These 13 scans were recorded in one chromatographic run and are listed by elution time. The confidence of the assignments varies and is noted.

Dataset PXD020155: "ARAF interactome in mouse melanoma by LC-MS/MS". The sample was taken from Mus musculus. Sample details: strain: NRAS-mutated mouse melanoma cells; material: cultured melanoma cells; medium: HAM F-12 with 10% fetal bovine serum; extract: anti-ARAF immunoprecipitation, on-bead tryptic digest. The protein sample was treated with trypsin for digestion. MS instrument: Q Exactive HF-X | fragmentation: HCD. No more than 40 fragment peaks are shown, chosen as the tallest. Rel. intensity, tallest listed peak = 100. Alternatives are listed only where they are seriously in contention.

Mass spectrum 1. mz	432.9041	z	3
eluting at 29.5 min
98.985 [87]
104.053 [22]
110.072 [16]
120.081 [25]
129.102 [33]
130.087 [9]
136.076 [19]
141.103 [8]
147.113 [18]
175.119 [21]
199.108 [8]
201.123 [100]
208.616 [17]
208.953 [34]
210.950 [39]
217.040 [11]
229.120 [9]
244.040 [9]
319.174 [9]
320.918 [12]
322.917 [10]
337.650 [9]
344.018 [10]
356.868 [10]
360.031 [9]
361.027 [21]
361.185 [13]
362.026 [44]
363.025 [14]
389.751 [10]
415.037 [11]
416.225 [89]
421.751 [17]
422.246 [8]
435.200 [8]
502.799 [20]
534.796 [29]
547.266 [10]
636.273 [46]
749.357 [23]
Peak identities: 147.113 = y1 +K, 422.246 = y3 +KM(+15.99), 421.751 = y7^2+, 534.796 = y9^2+ +PE, 356.868 = y9^3+, 229.120 = b2 +DL, 129.102 = y1-18, 130.087 = y1-17, 389.751 = y7-64^2+, 502.799 = y9-64^2+, 201.123 = a2, 435.200 = internal-PEHA, 104.053 = immonium M, 110.072 = immonium H
Peptide call: DLPEHAVLKM(+15.99)K
Estimated probability: 90%
Other contenders: n/a
PTMs: oxidation on M10
Calculated monoisotopic mass: 1295.6908 Da
Mass error: -0.2 ppm
Bonds covered: 4 of 10
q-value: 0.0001
Taxon: Mus musculus
Observed mass: 1295.690 Da

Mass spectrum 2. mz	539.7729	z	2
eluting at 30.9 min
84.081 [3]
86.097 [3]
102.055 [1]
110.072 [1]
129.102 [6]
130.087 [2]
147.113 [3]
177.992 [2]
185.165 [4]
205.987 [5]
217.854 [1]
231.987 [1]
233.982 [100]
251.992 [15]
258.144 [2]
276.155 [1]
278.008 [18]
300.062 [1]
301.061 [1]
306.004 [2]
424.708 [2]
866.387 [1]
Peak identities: 147.113 = y1 +K, 866.387 = y7, 129.102 = y1-18, 130.087 = y1-17, 185.165 = a2, 84.081 = immonium K-17, 86.097 = immonium L/I, 102.055 = immonium E
Peptide call: LVDMMERGK
Estimated probability: 90%
Other contenders: n/a
PTMs: none
Calculated monoisotopic mass: 1077.5311 Da
Mass error: +0.1 ppm
Bonds covered: 2 of 8
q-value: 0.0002
Observed mass: 1077.531 Da

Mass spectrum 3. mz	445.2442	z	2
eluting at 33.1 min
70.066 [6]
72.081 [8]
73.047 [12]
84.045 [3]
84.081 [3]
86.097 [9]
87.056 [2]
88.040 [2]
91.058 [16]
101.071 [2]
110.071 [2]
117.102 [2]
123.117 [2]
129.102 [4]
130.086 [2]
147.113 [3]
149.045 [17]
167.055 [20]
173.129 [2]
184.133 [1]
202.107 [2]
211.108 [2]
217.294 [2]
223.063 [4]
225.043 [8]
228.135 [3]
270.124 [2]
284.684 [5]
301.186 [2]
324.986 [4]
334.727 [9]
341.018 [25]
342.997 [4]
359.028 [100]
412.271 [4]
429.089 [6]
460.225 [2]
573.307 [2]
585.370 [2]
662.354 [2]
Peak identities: 147.113 = y1 +K, 662.354 = y6, 228.135 = b2 +VQ, 129.102 = y1-18, 130.086 = y1-17, 211.108 = b2-17, 72.081 = immonium V, 84.045 = immonium E-18, 84.081 = immonium K-17, 86.097 = immonium L/I, 101.071 = immonium Q
Peptide call: VQLMAAEK
Estimated probability: 90%
Other contenders: n/a
PTMs: none
Calculated monoisotopic mass: 888.4739 Da
Mass error: -0.0 ppm
Bonds covered: 2 of 7
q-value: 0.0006
Taxon: Mus musculus
Observed mass: 888.474 Da

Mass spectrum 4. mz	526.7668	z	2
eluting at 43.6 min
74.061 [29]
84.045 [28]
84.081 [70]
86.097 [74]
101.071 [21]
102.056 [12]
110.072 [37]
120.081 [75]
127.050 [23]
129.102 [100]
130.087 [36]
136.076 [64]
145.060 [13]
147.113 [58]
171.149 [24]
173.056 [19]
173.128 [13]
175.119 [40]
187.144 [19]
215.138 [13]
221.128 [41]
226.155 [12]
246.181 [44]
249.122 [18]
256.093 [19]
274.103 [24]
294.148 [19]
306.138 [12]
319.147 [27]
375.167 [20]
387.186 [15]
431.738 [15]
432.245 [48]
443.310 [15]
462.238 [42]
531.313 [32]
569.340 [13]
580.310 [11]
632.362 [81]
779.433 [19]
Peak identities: 147.113 = y1 +K, 246.181 = y2 +V, 432.245 = y4 +GE, 531.313 = y5 +V, 632.362 = y6 +T, 779.433 = y7 +F, 173.056 = b2 +GD, 274.103 = b3 +T, 129.102 = y1-18, 130.087 = y1-17, 431.738 = y8-18^2+, 256.093 = b3-18, 145.060 = a2, 387.186 = internal-TVGE, 74.061 = immonium T, 84.045 = immonium E-18, 84.081 = immonium K-17, 102.056 = immonium E, 120.081 = immonium F
Peptide call: GDTFTVGEVK
Estimated probability: 99%
Other contenders: n/a
PTMs: none
Calculated monoisotopic mass: 1051.5186 Da
Mass error: +0.4 ppm
Bonds covered: 7 of 9
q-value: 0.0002
Taxon: Mus musculus
Observed mass: 1051.519 Da

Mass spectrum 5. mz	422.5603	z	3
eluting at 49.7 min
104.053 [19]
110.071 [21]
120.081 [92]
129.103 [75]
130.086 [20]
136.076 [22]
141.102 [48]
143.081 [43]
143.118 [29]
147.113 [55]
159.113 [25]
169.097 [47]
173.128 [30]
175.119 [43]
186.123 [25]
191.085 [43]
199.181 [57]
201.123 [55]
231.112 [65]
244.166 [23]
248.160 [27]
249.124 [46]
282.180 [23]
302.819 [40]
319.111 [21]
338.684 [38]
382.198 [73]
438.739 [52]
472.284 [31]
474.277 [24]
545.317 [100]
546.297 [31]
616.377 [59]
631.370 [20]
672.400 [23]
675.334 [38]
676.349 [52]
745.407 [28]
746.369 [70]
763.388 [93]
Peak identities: 147.113 = y1 +K, 474.277 = y4 +NRG, 545.317 = y5 +A, 676.349 = y6 +M, 338.684 = y6^2+, 763.388 = y7 +S, 382.198 = y7^2+, 438.739 = y8^2+ +L, 129.103 = y1-18, 130.086 = y1-17, 186.123 = y2-18, 746.369 = y7-17, 249.124 = a2, 173.128 = internal-LS-28, 201.123 = internal-LS, 104.053 = immonium M, 120.081 = immonium F
Peptide call: EFLLSMANRGK
Estimated probability: 99%
Other contenders: n/a
PTMs: none
Calculated monoisotopic mass: 1264.6598 Da
Mass error: -0.6 ppm
Bonds covered: 6 of 10
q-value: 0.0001
Taxon: Mus musculus
Observed mass: 1264.659 Da

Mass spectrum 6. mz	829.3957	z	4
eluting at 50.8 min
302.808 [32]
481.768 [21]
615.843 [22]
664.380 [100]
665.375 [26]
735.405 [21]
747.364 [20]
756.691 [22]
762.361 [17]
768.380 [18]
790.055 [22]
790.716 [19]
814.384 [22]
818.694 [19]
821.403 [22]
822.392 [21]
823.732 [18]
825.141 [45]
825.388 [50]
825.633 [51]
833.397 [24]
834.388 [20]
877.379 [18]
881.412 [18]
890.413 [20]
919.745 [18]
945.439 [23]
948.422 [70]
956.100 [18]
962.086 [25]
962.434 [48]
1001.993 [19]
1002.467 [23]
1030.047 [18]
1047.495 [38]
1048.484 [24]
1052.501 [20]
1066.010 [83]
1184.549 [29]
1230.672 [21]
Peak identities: 762.361 = y7, 833.397 = y8 +A, 948.422 = y9 +D, 1047.495 = y10 +V, 1184.549 = y11 +H, 881.412 = b13^2+, 945.439 = b14^2+ +Q, 1001.993 = b15^2+ +L, 1066.010 = b16^2+ +Q, 756.691 = b17^3+ +H, 768.380 = y14-18^2+, 825.141 = precursor-17^4+, 825.388 = precursor-17^4+ iso1, 825.633 = precursor-17^4+ iso2
Peptide call: EDLQRYHNRDTWFQLQHVDADSEVQGK
Estimated probability: 90%
Other contenders: n/a
PTMs: none
Calculated monoisotopic mass: 3313.5501 Da
Mass error: +1.1 ppm
Bonds covered: 8 of 26
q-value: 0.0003
Taxon: Mus musculus
Observed mass: 3313.554 Da

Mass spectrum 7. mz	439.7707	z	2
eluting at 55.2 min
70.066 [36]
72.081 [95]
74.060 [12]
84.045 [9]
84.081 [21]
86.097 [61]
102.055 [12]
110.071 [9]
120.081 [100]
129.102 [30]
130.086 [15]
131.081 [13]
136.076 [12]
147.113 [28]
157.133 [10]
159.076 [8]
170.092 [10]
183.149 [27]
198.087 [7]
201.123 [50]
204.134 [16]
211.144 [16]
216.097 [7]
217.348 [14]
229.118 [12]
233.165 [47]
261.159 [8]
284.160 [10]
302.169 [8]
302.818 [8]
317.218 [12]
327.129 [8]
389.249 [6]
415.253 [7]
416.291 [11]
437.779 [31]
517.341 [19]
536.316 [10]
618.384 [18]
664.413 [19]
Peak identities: 147.113 = y1 +K, 204.134 = y2 +G, 317.218 = y3 +L, 416.291 = y4 +V, 517.341 = y5 +T, 618.384 = y6 +T, 261.159 = b2 +FL, 129.102 = y1-18, 130.086 = y1-17, 233.165 = a2, 201.123 = internal-TV, 284.160 = internal-TTV-18, 302.169 = internal-TTV, 415.253 = internal-LTTV, 72.081 = immonium V, 74.060 = immonium T, 84.081 = immonium K-17, 86.097 = immonium L/I, 120.081 = immonium F
Peptide call: FLTTVLGK
Estimated probability: 99%
Other contenders: n/a
PTMs: none
Calculated monoisotopic mass: 877.5273 Da
Mass error: -0.5 ppm
Bonds covered: 6 of 7
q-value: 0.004
Taxon: Mus musculus
Observed mass: 877.527 Da

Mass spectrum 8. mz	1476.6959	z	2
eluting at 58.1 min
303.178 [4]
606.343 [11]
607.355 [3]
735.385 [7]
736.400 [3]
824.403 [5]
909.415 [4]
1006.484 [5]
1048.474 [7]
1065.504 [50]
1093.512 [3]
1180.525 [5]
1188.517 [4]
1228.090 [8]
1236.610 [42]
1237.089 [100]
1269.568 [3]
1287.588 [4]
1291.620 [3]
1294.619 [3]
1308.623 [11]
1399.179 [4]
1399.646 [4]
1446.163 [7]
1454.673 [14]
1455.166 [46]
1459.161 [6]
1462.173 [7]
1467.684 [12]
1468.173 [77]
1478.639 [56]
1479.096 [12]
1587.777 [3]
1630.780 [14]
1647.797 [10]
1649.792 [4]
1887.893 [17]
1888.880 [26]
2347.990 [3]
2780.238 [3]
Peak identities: 303.178 = y2 +QR, 606.343 = y4 +FR, 735.385 = y5 +E, 1065.504 = y8 +NSE, 1180.525 = y9 +D, 1308.623 = y10 +K, 1647.797 = y13 +PLE, 824.403 = y13^2+, 1236.610 = y21^2+, 1887.893 = b17, 1048.474 = y8-17, 1630.780 = y13-17, 1228.090 = y21-17^2+, 1467.684 = precursor-18^2+, 1468.173 = precursor-17^2+, 1888.880 = b17 iso1
Peptide call: TTYDSSLSSYTVPLEKDNSEEFRQR
Estimated probability: 90%
Other contenders: n/a
PTMs: none
Calculated monoisotopic mass: 2951.3785 Da
Mass error: -0.4 ppm
Bonds covered: 8 of 24
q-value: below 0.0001
Taxon: Mus musculus
Observed mass: 2951.377 Da

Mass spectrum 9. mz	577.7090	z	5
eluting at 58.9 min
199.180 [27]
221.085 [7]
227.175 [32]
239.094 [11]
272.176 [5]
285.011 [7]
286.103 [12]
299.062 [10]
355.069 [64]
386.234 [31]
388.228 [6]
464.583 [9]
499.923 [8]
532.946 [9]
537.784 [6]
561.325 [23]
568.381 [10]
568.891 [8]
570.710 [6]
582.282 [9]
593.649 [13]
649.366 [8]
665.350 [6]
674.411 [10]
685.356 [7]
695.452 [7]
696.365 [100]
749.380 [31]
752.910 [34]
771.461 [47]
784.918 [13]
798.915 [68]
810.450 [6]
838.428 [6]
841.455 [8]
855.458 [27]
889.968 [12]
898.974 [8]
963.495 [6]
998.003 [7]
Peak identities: 561.325 = y5, 674.411 = y6 +I, 771.461 = y7 +P, 386.234 = y7^2+, 685.356 = b11^2+, 749.380 = b13^2+ +GA, 499.923 = b13^3+, 798.915 = b14^2+ +V, 532.946 = b14^3+, 855.458 = b15^2+ +I, 898.974 = b16^2+ +S, 963.495 = b17^2+ +E, 889.968 = b16-18^2+, 998.003 = b18-18^2+
Peptide call: RVETSQHFRIDGAVISESTPIAETIK
Estimated probability: 90%
Other contenders: n/a
PTMs: none
Calculated monoisotopic mass: 2883.5090 Da
Mass error: -0.1 ppm
Bonds covered: 9 of 25
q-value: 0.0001
Taxon: Mus musculus
Observed mass: 2883.509 Da

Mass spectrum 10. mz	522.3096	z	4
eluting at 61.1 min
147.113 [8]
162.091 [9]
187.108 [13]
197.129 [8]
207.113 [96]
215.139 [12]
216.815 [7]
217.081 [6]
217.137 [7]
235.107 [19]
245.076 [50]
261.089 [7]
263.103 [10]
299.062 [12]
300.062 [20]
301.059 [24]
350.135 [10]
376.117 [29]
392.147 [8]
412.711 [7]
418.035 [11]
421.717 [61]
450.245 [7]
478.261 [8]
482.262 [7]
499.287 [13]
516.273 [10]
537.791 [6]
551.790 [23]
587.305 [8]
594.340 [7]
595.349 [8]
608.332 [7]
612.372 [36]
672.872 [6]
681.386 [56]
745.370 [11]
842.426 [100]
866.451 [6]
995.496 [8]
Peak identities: 147.113 = y1 +K, 681.386 = y12^2+, 499.287 = b4, 612.372 = b5 +L, 672.872 = y12-17^2+, 482.262 = b4-17, 595.349 = b5-17
Peptide call: KELQLIPDQLRHLGNAIK
Estimated probability: 60%
Other contenders: another sequence or form (prob. 40%)
Observed mass: 2085.209 Da

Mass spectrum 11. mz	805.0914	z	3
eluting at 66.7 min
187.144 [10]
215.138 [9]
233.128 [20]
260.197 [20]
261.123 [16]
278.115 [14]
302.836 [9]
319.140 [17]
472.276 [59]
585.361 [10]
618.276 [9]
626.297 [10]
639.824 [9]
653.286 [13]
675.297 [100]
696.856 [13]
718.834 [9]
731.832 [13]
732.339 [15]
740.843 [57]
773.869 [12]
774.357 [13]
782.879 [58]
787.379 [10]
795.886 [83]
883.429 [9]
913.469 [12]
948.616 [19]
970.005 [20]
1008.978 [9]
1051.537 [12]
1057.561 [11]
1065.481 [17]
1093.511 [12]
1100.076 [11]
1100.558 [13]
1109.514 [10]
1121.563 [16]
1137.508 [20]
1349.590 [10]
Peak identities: 948.616 = y8, 913.469 = y16^2+, 970.005 = y17^2+ +L, 1051.537 = y18^2+ +Y, 1100.076 = y19^2+ +P, 215.138 = b2 +LT, 187.144 = a2
Peptide call: LTPYLEDVSGGM(+15.99)WPVVHIQKK
Estimated probability: 90%
Other contenders: n/a
PTMs: oxidation on M12
Calculated monoisotopic mass: 2412.2512 Da
Mass error: +0.5 ppm
Bonds covered: 5 of 20
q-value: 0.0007
Taxon: Mus musculus
Observed mass: 2412.252 Da

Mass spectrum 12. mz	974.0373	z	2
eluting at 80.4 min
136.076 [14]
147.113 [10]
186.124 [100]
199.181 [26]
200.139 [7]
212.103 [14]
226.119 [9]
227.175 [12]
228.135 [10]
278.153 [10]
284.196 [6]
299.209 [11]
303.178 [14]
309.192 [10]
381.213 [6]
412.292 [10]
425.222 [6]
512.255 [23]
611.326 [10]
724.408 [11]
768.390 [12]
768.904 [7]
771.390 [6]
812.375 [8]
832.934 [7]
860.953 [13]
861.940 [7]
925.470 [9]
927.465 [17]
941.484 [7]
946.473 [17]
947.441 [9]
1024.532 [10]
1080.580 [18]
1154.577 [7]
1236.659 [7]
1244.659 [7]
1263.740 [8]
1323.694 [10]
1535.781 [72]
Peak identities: 147.113 = y1 +K, 278.153 = y2 +M, 425.222 = y3 +F, 512.255 = y4 +S, 611.326 = y5 +V, 724.408 = y6 +L, 1080.580 = y10, 1236.659 = y12 +GV, 1323.694 = y13 +S, 1535.781 = y15 +PD, 768.390 = y15^2+, 860.953 = y17^2+ +GK, 227.175 = b2 +LL, 284.196 = b3 +G, 412.292 = b4 +K, 199.181 = a2, 186.124 = internal-GK, 228.135 = internal-VGA, 299.209 = internal-LGK
Peptide call: LLGKPDSGVGAEVLVSFMK
Estimated probability: 99%
Other contenders: n/a
PTMs: none
Calculated monoisotopic mass: 1946.0547 Da
Mass error: +2.8 ppm
Bonds covered: 12 of 18
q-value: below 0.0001
Taxon: Mus musculus
Observed mass: 1946.060 Da

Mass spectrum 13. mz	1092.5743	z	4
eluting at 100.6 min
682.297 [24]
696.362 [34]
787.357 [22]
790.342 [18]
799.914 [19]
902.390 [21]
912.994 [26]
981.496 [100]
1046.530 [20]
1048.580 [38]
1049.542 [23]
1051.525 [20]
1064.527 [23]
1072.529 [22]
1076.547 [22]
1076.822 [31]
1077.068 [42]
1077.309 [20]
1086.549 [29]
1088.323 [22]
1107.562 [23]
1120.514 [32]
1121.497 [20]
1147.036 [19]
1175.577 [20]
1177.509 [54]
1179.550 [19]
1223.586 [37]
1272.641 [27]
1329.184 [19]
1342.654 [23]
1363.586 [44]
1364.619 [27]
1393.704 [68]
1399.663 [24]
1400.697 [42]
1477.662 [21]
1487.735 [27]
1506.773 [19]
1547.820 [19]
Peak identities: 1048.580 = y10, 1064.527 = b9, 799.914 = b14^2+, 912.994 = b16^2+ +IL, 1046.530 = b9-18, 1088.323 = precursor-17^4+
Peptide call: RM(+15.99)NFPIFAALLGNHILPDEDLAAFHWSLLGPEHPLASLK
Estimated probability: 60%
Other contenders: another sequence or form (prob. 40%)
Observed mass: 4366.268 Da